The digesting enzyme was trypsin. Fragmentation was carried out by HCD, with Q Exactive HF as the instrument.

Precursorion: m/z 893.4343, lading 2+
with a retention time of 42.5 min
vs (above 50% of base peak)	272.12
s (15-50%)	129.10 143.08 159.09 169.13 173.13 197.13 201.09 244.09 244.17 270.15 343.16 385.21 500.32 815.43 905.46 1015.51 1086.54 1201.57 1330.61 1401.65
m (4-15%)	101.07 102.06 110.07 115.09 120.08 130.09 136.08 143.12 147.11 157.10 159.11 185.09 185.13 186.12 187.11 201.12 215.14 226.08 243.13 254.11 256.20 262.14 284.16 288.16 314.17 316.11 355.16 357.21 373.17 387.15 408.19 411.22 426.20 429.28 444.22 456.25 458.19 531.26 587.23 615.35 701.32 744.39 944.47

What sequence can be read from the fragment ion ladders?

The precursor has m/z 893.4343 and charge 2+, which gives a neutral mass of 1784.854 Da.

y series, C-terminal end first, starting from the mass of water plus a proton (19.018):
y1 147.11: +128.09 = K
y2 244.17: +97.06 = P
y4 429.28: +185.11 = a gap that could be G + K
y5 500.32: +71.04 = A
y6 615.35: +115.03 = D
y7 744.39: +129.04 = E
y8 815.43: +71.04 = A
y9 944.47: +129.04 = E
y10 1015.51: +71.04 = A
y11 1086.54: +71.03 = A
y12 1201.57: +115.03 = D
y13 1330.61: +129.04 = E
y14 1401.65: +71.04 = A
Step from the final y ion to the whole peptide (MH+): 384.21 = a gap of unknown composition

Reading from the N-terminal end, the b series starts at a proton (1.007):
b2 143.08: +142.07 = possibly A + A
b3 272.12: +129.04 = E
b4 385.21: +113.09 = L/I
b5 456.25: +71.04 = A

That gives <142.07>ELAEDAAEAEDA<185.11>PK; these steps do not settle the rest. L = Leu or Ile.

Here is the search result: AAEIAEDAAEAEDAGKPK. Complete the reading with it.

Gap 142.07 -> AA (142.074)
Gap 185.11 -> GK (185.116)
The whole peptide comes to 1784.843 Da, against 1784.854 measured.

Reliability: high
Explained peaks: {"imm(E)": 102.06, "a2": 115.09, "y1-H2O": 129.10, "y1-NH3": 130.09, "b2": 143.08, "y1": 147.11, "internal IA": 185.13, "internal GK": 186.12, "internal AE": 201.09, "internal EI-CO": 215.14, "internal EI": 243.13, "internal DAG": 244.09, "y2": 244.17, "b3-H2O": 254.11, "b3": 272.12, "internal AEI": 314.17, "internal AED": 316.11, "internal AAEA": 343.16, "a4": 357.21, "b4": 385.21, "internal AEDA": 387.15, "y4": 429.28, "b5": 456.25, "y5": 500.32, "y6": 615.35, "y14^2": 701.32, "y7": 744.39, "y8": 815.43, "y9": 944.47, "y10": 1015.51, "y11": 1086.54, "y12": 1201.57, "y13": 1330.61, "y14": 1401.65}